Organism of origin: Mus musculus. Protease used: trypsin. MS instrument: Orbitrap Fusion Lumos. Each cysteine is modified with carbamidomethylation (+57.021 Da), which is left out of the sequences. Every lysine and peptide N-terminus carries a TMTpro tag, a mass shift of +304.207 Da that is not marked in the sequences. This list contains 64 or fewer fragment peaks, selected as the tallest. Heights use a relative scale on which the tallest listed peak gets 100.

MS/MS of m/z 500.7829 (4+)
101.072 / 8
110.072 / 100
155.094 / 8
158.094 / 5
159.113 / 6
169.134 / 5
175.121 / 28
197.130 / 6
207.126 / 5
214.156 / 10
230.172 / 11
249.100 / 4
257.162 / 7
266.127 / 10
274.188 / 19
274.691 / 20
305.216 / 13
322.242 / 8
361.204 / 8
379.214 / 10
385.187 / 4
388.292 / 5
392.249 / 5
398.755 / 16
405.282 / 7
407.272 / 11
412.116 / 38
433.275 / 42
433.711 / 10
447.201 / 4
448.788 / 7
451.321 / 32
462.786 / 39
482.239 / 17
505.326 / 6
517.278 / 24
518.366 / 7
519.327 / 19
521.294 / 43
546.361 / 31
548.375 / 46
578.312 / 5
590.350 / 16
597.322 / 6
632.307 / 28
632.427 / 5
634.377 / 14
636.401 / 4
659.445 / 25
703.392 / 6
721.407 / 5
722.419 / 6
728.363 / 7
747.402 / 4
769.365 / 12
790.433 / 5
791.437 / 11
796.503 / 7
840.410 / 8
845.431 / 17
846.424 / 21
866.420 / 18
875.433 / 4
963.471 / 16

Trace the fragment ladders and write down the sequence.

The 4+ precursor at m/z 500.7829 corresponds to a neutral mass of 1999.102 Da.

Here is the y series, read from the C-terminus and starting from water plus a proton (19.018):
y1 175.121: +156.103 = R
y2 274.188: +99.067 = V
y4 517.278: +243.090 = maybe D + Q, or E + N, or G + W; order not shown
y5 632.307: +115.029 = D
y6 769.365: +137.058 = H
y7 866.420: +97.055 = P
y8 963.471: +97.051 = P
End of the y ladder to MH+: 1036.64 = a gap, not read here

b series (read from the N-terminus; start 1.007, a proton):
b1 433.275: +432.268 = Q with the terminal +304.21
b2 546.361: +113.086 = L/I
b3 659.445: +113.084 = L/I
b4 796.503: +137.058 = H

Across the two ladders, b 796.503 to the complement of y 963.471: 241.14 = maybe L/I + Q; order not shown

So far the sequence reads QLLH<gap 241.14>PPHD<gap 243.090>VR, with masses in place of the unread parts. Each L may be isoleucine.

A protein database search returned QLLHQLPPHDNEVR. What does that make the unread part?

QL weighs 241.143, for the gap of 241.14.
NE weighs 243.086, for the gap of 243.090.
Its calculated mass is 1999.092 Da, and the precursor gives 1999.102.

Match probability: 99%
Fragment annotation:
101.072  immonium Q
110.072  immonium H
158.094  y1-NH3
175.121  y1
257.162  y2-NH3
266.127  internal-HQ
274.188  y2
305.216  whole tag
379.214  internal-LHQ
385.187  y6^2+
398.755  b4^2+
405.282  a1
433.275  b1
433.711  y7^2+
447.201  internal-PPHD
462.786  b5^2+
482.239  y8^2+
517.278  y4
518.366  a2
519.327  b6^2+
546.361  b2
632.307  y5
659.445  b3
769.365  y6
790.433  b11-H2O^2+
796.503  b4
866.420  y7
963.471  y8